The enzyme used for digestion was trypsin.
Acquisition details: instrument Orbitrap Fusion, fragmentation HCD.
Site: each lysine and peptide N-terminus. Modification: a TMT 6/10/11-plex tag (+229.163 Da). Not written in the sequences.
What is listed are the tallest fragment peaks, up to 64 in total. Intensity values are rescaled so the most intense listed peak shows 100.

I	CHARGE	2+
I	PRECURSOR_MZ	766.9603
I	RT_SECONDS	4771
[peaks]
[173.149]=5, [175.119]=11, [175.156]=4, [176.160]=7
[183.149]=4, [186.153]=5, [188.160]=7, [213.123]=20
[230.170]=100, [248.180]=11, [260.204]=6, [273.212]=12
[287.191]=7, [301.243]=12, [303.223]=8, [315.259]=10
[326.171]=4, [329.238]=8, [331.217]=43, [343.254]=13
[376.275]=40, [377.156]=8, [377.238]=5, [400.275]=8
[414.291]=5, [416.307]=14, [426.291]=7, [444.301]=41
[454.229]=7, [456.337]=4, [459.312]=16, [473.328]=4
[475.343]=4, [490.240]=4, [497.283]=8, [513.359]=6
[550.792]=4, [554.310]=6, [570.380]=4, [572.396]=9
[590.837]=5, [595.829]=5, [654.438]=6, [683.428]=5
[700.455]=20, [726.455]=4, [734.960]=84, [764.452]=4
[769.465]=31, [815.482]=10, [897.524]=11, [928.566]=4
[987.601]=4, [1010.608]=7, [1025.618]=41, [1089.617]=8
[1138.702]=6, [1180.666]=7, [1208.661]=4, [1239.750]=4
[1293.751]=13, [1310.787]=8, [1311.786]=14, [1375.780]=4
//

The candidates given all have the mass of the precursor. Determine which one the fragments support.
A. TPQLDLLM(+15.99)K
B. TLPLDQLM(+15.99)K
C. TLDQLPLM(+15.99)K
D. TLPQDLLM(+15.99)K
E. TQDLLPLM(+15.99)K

Best fit: B
Number of matched b and y ions: 4 for A, 9 for B, 6 for C, 6 for D and 4 for E.

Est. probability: 99%
Assignments: 230.170: whole tag | 303.223: a1 | 326.171: int PLD | 331.217: b1 | 376.275: y1 | 416.307: a2 | 426.291: b2-H2O | 444.301: b2 | 454.229: int PLDQ | 459.312: y2-CH4SO | 513.359: a3 | 572.396: y3-CH4SO | 654.438: b4 | 700.455: y4-CH4SO | 734.960: p-CH4SO 2+ | 764.452: y4 | 769.465: b5 | 815.482: y5-CH4SO | 897.524: b6 | 928.566: y6-CH4SO | 1010.608: b7 | 1025.618: y7-CH4SO | 1089.617: y7 | 1138.702: y8-CH4SO